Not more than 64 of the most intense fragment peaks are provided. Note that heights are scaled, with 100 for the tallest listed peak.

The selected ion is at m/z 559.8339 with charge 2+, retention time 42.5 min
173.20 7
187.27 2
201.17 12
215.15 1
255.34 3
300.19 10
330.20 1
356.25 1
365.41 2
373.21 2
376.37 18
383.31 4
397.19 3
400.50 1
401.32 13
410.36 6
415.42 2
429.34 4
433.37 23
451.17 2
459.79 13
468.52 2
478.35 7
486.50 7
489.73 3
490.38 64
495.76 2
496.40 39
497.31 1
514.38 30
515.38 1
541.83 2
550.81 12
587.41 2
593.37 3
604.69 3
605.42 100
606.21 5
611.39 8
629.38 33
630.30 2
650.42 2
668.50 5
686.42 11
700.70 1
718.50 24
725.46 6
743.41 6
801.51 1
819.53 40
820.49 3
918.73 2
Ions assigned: 376.37 is y(1) +K(tmt), 433.37 is y(2) +G, 490.38 is y(3) +G, 605.42 is y(4) +D, 718.50 is y(5) +L, 819.53 is y(6) +T, 410.36 is y(6) 2+, 459.79 is y(7) 2+ +V, 201.17 is b(2) +SL, 300.19 is b(3) +V, 401.32 is b(4) +T, 514.38 is b(5) +L, 629.38 is b(6) +D, 686.42 is b(7) +G, 743.41 is b(8) +G, 587.41 is y(4)-H2O, 383.31 is b(4)-H2O, 496.40 is b(5)-H2O, 611.39 is b(6)-H2O, 668.50 is b(7)-H2O, 725.46 is b(8)-H2O, 173.20 is a(2), 550.81 is prec-H2O 2+, 497.31 is b(5)-H2O M+1, 515.38 is b(5) M+1, 630.30 is b(6) M+1, 820.49 is y(6) M+1
Leading candidate: SLVTLDGGK(tmt) (0.99)
Molecular formula: C46[13C]4H88N11[15N]O16
Monoisotopic mass: 1117.6546 Da
Precursor mass error: -1.2 ppm
Explained intensity: 89%
Backbone bonds with an ion: 7 of 8
Organism: Mus musculus
Precursor neutral mass: 1117.653 Da

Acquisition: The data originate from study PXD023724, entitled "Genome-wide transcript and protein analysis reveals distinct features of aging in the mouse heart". The biological material was derived from Mus musculus. Experimental condition: strain: Diversity Outbred; material: heart; mixed in run: 10 mice of ages 6, 12 and 18 months, both sexes. Proteolysis was carried out with trypsin. Instrument: Orbitrap Fusion, CID. Fragments were measured at unit resolution, so match them within 0.5 m/z.